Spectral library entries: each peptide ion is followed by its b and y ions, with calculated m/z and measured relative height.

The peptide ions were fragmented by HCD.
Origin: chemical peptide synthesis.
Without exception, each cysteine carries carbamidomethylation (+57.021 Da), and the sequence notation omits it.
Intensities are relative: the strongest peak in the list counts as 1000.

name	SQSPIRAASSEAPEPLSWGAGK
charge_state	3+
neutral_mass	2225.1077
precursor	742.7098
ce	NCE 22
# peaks
[216.098, 111] b(2);
[408.224, 111] y(8)²⁺;
[521.272, 1000] y(10)²⁺;
[556.790, 222] y(11)²⁺;
[557.778, 333] b(11)²⁺;
[593.297, 667] b(12)²⁺;
[706.344, 222] b(14)²⁺;
[815.441, 333] y(8);
[1006.016, 222] y(20)²⁺;
[1041.536, 778] y(10);
[1185.586, 444] b(12)

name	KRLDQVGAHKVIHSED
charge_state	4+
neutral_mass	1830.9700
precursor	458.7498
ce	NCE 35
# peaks
[134.045, 370] y(1);
[257.161, 543] b(4)²⁺;
[263.087, 74] y(2);
[321.190, 123] b(5)²⁺;
[335.858, 37] b(9)³⁺;
[350.119, 210] y(3);
[370.724, 111] b(6)²⁺;
[378.556, 321] b(10)³⁺;
[397.875, 99] y(11)³⁺;
[398.287, 37] b(3);
[411.579, 74] b(11)³⁺;
[434.754, 111] b(8)²⁺;
[482.746, 247] y(8)²⁺;
[487.178, 630] y(4);
[494.960, 592] b(13)³⁺;
[503.283, 346] b(9)²⁺;
[513.314, 370] b(4);
[523.971, 259] b(14)³⁺;
[546.775, 1000] y(10)²⁺;
[566.985, 74] b(15)³⁺;
[567.331, 173] b(10)²⁺;
[568.632, 222] y(15)³⁺;
[596.309, 395] y(11)²⁺;
[600.262, 259] y(5);
[641.373, 234] b(5);
[660.339, 99] y(12)²⁺;
[699.331, 321] y(6);
[827.426, 197] y(7);
[868.500, 123] b(8)

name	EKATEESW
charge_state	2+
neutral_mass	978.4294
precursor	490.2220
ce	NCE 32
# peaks
[205.097, 1000] y(1);
[258.145, 130] b(2);
[292.129, 710] y(2);
[329.182, 140] b(3);
[430.230, 40] b(4);
[559.272, 80] b(5);
[688.315, 120] b(6);
[775.347, 130] b(7);
[850.394, 40] y(7)